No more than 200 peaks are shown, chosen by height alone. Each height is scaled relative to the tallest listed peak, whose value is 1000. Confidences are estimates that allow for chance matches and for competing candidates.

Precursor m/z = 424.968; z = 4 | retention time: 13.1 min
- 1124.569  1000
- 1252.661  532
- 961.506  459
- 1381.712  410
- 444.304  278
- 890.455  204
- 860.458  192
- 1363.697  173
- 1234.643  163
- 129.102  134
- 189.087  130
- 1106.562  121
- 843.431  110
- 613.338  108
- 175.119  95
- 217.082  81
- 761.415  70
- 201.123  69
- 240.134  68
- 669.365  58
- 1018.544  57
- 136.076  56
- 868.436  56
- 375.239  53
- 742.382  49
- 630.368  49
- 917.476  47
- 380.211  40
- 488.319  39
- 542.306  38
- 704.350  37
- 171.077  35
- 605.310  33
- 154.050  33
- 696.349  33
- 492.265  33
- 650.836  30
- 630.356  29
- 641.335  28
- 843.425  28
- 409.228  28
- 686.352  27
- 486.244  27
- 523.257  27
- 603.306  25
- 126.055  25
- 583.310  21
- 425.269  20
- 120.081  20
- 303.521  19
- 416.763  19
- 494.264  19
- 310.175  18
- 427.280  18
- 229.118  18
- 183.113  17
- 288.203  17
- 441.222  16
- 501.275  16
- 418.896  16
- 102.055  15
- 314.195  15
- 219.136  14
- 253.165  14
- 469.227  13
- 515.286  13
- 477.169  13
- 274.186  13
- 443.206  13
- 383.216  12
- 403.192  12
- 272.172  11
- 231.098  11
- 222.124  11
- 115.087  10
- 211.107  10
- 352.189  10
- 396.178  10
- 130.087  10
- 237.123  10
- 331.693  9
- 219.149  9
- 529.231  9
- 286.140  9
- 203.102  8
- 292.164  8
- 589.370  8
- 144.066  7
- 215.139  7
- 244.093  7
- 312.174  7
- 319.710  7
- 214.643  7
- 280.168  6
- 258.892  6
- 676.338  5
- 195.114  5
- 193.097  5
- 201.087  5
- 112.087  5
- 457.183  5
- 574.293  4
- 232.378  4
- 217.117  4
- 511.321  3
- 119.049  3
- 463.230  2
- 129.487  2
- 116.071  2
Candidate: SEVEKYTTEADLRR (99%)
Chemical formula: C71H117N21O27; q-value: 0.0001; From protein: Uncharacterized protein (CHLRE_12g493950v5, A8JDP6); Taxon: Chlamydomonas reinhardtii; Measured neutral mass: 1695.843 Da; Order taken from the database: S1-E2, L12-R13
What each peak is: 102.055 [imm(E)], 112.087 [imm(R-17)], 136.076 [imm(Y)], 175.119 [y1], 189.087 [a2], 201.087 [EA internal], 201.123 [EV-28 internal], 203.102 [TT internal], 211.107 [EV-18 internal], 217.082 [b2], 229.118 [EV internal], 231.098 [TE internal], 280.168 [y4^2], 292.164 [KY internal], 314.195 [y2-17], 380.211 [y6^2], 427.280 [y3-17], 444.304 [y3], 494.264 [y12^3], 542.306 [y4-17], 613.338 [y5-17], 630.368 [y5], 742.382 [y6-17], 843.431 [y7-17], 860.458 [y7], 961.506 [y8], 1106.562 [y9-18], 1124.569 [y9], 1234.643 [y10-18], 1252.661 [y10], 1363.697 [y11-18], 1381.712 [y11]

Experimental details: Source organism: Chlamydomonas reinhardtii. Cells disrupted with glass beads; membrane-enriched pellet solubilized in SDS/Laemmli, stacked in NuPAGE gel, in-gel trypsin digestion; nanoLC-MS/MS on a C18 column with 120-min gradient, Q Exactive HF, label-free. Experimental condition: material: cells, membrane-enriched pellet; treatment: control (UV-B blocked); time: 16 h; medium: High Salt Medium. Protein digestion was performed with trypsin. Mass spectrometer used: Q Exactive HF.